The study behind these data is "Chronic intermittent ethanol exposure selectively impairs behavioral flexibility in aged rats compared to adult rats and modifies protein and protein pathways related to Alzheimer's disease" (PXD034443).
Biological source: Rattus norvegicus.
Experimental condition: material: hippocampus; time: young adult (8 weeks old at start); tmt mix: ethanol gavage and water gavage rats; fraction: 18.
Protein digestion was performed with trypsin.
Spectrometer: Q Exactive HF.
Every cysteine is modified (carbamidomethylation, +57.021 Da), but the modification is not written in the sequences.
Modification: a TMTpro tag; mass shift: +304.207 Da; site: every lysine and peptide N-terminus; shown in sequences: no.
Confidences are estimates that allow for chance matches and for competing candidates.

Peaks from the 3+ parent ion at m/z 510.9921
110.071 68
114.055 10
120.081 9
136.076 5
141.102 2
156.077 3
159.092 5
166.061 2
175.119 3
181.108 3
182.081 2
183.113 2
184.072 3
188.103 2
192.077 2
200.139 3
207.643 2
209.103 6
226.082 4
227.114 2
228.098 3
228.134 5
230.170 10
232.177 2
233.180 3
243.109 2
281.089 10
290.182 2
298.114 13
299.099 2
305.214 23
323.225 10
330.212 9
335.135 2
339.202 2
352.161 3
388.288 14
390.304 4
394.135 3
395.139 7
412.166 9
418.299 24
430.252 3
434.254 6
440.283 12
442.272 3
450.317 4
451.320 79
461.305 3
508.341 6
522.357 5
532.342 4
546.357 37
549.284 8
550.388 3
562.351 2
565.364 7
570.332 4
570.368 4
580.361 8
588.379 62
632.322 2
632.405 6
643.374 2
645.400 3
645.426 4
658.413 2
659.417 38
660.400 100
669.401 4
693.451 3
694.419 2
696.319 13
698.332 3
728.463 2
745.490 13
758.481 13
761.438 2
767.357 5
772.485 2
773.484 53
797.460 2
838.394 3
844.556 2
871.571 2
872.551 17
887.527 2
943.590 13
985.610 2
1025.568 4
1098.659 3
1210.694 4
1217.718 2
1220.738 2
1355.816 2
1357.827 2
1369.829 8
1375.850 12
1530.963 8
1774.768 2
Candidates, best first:
* LQNLVAHK, probability 99%
Modified residues: only the fixed ones; Theoretical neutral mass: 1529.9539 Da; Cleavages seen: 7 of 7; Specificity: one end was not made by the enzyme; Order not shown by the fragments: none
Explained peaks: {"immonium H": 110.071, "int. AH-CO": 181.108, "int. NL-CO": 200.139, "int. AH": 209.103, "int. NL": 228.134, "int. QN": 243.109, "cleaved tag": 305.214, "y3++": 330.212, "a1": 390.304, "b1": 418.299, "y1": 451.320, "b2": 546.357, "y2-H2O": 570.368, "y2": 588.379, "a3": 632.405, "b3-NH3": 643.374, "y3": 659.417, "b3": 660.400, "a4": 745.490, "y4": 758.481, "b4": 773.484, "a5": 844.556, "y5": 871.571, "b5": 872.551, "b6": 943.590, "y6": 985.610, "prec": 1530.963}